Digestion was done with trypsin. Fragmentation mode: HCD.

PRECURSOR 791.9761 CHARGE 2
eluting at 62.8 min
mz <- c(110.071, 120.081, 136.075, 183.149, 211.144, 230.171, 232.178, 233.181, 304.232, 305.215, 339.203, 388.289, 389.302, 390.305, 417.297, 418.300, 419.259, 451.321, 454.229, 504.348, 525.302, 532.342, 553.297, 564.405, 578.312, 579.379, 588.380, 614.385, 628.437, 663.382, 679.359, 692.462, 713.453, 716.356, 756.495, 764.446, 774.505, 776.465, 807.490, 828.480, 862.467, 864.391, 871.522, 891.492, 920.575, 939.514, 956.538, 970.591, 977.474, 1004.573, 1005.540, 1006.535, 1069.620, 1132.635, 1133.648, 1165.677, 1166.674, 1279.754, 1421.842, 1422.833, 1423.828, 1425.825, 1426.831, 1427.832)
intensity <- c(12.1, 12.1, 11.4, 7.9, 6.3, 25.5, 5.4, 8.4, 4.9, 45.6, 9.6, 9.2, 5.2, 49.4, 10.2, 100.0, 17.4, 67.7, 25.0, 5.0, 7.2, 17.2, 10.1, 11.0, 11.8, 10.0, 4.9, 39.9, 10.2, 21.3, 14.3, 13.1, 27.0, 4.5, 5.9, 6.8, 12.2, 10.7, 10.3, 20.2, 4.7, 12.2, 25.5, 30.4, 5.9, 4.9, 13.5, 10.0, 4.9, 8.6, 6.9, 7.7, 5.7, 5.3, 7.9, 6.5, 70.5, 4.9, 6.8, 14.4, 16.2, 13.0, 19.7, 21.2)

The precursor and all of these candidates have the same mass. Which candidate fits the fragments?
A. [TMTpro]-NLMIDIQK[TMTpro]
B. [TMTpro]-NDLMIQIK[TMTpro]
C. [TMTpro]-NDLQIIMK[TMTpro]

The answer is A.

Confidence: 0.99
Assigned peaks: intact tag 305.215, b1 419.259, y1 451.321, a2 504.348, b2 532.342, y2 579.379, b3 663.382, y3 692.462, b4 776.465, y4 807.490, b5 891.492, y5 920.575, b6 1004.573, b7 1132.635